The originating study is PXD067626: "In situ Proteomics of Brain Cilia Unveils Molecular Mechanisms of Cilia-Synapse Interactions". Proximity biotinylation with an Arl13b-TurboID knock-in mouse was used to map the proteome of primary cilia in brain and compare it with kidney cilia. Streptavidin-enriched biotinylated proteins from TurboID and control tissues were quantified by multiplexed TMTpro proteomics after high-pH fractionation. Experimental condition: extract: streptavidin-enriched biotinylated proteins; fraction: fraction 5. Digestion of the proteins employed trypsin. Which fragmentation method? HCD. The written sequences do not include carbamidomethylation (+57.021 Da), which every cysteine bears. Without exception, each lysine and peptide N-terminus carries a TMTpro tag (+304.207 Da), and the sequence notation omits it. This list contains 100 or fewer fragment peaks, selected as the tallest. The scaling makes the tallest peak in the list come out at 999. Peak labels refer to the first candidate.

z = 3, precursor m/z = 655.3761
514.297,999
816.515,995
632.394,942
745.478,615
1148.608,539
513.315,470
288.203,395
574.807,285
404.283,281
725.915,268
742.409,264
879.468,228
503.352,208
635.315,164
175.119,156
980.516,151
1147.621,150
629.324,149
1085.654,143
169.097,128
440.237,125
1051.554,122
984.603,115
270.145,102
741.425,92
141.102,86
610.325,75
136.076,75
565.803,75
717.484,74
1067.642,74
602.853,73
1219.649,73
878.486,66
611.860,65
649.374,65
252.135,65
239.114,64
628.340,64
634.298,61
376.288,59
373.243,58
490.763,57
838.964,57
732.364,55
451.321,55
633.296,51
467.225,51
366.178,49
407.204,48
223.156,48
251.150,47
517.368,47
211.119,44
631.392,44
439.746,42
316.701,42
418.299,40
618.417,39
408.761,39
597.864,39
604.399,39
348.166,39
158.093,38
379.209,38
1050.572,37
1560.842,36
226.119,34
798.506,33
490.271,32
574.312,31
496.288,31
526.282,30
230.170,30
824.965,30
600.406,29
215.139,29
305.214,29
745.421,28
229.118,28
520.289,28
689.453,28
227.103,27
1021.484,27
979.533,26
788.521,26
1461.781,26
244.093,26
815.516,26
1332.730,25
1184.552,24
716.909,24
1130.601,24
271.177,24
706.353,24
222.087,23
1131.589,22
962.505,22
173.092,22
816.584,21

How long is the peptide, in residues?
It contains 15 residues.

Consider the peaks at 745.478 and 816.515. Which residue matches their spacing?
Gap 71.037: alanine (A), residue mass 71.037.

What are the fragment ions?
141.102 -> int. AP-CO, 158.093 -> y1-NH3, 169.097 -> int. AP, 173.092 -> int. AT, 175.119 -> y1, 211.119 -> int. TH-CO, 223.156 -> int. HL-CO, 227.103 -> int. PQ(deam), 229.118 -> int. VE, 239.114 -> int. TH, 251.150 -> int. HL, 252.135 -> int. PAT-H2O, 270.145 -> int. PAT, 271.177 -> y2-NH3, 288.203 -> y2, 305.214 -> whole tag, 366.178 -> int. HLD, 376.288 -> a1, 404.283 -> b1, 407.204 -> int. PATH, 440.237 -> y7^2+, 467.225 -> int. THLD, 490.763 -> y8^2+, 496.288 -> y4-H2O, 503.352 -> b2, 514.297 -> y4, 520.289 -> int. PATHL, 526.282 -> y9^2+, 565.803 -> y10-H2O^2+, 574.807 -> y10^2+, 602.853 -> b9-H2O^2+, 604.399 -> a3, 610.325 -> y11^2+, 611.860 -> b9^2+, 629.324 -> y5, 632.394 -> b3, 635.315 -> int. PATHLD, 649.374 -> parent-H2O^3+, 716.909 -> b11-H2O^2+, 717.484 -> a4, 725.915 -> b11^2+, 742.409 -> y6, 745.478 -> b4, 788.521 -> a5, 798.506 -> b5-H2O, 816.515 -> b5, 838.964 -> b13^2+, 879.468 -> y7, 962.505 -> y8-H2O, 980.516 -> y8, 984.603 -> b7, 1051.554 -> y9, 1067.642 -> b8-H2O, 1085.654 -> b8, 1130.601 -> y10-H2O, 1131.589 -> y10-NH3, 1148.608 -> y10, 1219.649 -> y11, 1332.730 -> y12, 1461.781 -> y13, 1560.842 -> y14

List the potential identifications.
VVEIAPATHLDPQ(deam)LR - secure

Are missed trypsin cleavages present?
It has none.